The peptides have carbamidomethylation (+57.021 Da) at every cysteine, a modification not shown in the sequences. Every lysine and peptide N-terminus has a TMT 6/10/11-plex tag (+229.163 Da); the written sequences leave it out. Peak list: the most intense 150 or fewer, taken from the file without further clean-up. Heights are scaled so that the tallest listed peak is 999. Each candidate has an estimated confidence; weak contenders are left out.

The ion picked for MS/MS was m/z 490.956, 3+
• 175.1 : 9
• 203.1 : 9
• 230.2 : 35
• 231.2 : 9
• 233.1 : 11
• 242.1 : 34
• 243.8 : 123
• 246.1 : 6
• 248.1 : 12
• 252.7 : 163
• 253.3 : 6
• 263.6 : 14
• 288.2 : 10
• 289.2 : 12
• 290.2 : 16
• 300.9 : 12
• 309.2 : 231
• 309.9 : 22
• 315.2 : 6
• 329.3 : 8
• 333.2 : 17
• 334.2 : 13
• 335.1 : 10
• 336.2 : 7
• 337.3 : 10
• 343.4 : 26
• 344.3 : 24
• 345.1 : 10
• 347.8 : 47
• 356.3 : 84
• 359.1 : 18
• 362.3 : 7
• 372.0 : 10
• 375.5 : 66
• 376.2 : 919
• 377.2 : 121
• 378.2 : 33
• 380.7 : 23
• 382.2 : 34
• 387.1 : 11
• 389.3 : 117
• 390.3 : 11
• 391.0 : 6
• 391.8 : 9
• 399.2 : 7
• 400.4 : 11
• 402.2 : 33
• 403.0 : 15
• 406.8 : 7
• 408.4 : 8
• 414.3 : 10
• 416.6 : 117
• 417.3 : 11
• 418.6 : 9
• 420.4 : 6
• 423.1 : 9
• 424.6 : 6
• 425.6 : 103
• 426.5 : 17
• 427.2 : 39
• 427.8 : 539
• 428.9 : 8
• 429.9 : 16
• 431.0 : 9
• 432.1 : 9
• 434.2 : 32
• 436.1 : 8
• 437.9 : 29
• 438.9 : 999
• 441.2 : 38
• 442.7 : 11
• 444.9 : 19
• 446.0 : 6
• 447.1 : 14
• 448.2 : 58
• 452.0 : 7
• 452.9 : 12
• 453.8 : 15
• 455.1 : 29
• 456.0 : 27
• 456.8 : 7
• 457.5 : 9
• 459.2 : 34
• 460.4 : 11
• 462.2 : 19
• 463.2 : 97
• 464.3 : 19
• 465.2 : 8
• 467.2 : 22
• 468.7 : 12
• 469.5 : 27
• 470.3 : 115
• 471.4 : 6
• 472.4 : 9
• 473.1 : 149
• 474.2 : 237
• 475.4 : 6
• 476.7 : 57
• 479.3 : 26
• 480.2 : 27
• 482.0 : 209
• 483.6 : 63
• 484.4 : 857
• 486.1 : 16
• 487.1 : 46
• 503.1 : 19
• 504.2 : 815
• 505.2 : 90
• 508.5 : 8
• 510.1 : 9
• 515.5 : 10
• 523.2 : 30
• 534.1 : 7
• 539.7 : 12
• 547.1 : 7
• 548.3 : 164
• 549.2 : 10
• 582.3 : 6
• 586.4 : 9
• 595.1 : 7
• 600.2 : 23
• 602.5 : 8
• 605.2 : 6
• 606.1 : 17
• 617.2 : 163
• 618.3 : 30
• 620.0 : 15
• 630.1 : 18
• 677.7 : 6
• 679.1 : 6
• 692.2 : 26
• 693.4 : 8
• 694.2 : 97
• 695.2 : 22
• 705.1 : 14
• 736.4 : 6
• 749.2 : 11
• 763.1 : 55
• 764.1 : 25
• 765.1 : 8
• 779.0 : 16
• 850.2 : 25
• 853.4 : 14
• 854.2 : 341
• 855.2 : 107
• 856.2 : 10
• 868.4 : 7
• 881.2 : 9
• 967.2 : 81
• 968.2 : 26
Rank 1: FIGFCIQK, probability 0.99
Modified residues: only the fixed ones; Theoretical neutral mass: 1469.8470 Da; Backbone bonds with an ion: 5 of 7; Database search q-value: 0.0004; Protein: UDP-N-acetylhexosamine pyrophosphorylase (Uap1, Q91YN5); Location: 264-271; Protein's organism: Mus musculus; Observed mass: 1469.846 Da
Peak annotations: 376.2 y1; 504.2 y2; 252.7 y2++; 617.2 y3; 309.2 y3++; 389.3 y4++; 463.2 y5++; 694.2 b4; 347.8 b4++; 854.2 b5; 427.8 b5++; 967.2 b6; 484.4 b6++; 487.1 y2-NH3; 600.2 y3-NH3; 548.3 b7++ or y7++; 505.2 y2 13C; 618.3 y3 13C; 695.2 b4 13C; 855.2 b5 13C; 968.2 b6 13C

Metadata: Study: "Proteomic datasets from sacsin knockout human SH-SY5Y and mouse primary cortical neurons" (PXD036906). Organism: Mus musculus. Enzyme used for proteolysis: trypsin. Method used for fragmentation: CID. Expect fragment mass errors of up to 0.5 m/z.